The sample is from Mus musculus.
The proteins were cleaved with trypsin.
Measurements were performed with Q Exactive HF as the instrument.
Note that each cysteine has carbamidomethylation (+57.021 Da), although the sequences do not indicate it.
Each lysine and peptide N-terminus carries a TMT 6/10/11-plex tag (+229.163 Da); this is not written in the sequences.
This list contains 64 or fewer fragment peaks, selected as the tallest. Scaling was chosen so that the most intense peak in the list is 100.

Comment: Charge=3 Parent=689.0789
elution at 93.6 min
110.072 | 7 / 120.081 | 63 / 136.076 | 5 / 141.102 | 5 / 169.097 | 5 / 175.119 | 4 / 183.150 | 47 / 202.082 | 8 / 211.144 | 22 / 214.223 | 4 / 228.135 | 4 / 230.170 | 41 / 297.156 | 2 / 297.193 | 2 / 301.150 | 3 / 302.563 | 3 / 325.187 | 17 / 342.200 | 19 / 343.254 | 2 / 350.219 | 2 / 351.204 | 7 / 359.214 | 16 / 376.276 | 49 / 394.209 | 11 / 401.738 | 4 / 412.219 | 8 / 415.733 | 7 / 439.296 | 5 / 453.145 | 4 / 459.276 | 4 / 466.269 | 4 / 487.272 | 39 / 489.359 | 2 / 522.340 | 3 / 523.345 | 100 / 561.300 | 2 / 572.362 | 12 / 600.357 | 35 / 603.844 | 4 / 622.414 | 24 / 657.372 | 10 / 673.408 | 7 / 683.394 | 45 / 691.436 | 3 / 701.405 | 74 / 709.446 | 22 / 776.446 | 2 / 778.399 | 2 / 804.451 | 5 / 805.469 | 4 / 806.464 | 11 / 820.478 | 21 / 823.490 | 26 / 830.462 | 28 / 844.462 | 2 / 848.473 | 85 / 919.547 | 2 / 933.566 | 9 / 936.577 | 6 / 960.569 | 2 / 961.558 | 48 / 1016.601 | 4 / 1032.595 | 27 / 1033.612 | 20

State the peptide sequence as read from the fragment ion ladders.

With m/z 689.0789 and charge 3+, the precursor has a neutral mass of 2064.215 Da.

The y ions, taken from the C-terminus, build up from water plus a proton (19.018):
y1 376.276: +357.258 = K(+229.16)
y2 523.345: +147.069 = F
y3 622.414: +99.069 = V
y4 709.446: +87.032 = S
y5 823.490: +114.044 = N
y6 936.577: +113.087 = L/I
Mass difference, last y ion to MH+: 1128.65 = residues left unassigned

b ions: N-terminus first, starting mass one proton (1.007):
b1 359.214: +358.207 = E with the terminal +229.16
b2 487.272: +128.058 = Q
b3 600.357: +113.085 = L/I
b4 701.405: +101.048 = T
b5 848.473: +147.068 = F
b6 961.558: +113.085 = L/I
b7 1032.595: +71.037 = A

Given the precursor mass, the b ion at 1032.595 and the y ion at 936.577 break bonds that are 97.06 apart: P

The matching sequence is EQLTFLAPLNSVFK, which has a calculated mass of 2064.203 Da. Note that the steps do not separate L from I.

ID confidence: 99%
Fragment ions:
mz,ion
120.081,immonium F
141.102,internal-AP-28
169.097,internal-AP
183.150,internal-PL-28
202.082,internal-NS
211.144,internal-PL
228.135,internal-LN
230.170,cleaved tag
301.150,internal-NSV
325.187,internal-PLN
359.214,b1
376.276,y1
412.219,internal-PLNS
459.276,a2
487.272,b2
523.345,y2
572.362,a3
600.357,b3
622.414,y3
673.408,a4
691.436,y4-18
701.405,b4
709.446,y4
806.464,y5-17
820.478,a5
823.490,y5
830.462,b5-18
848.473,b5
919.547,y6-17
933.566,a6
936.577,y6
961.558,b6
1016.601,y7-17
1032.595,b7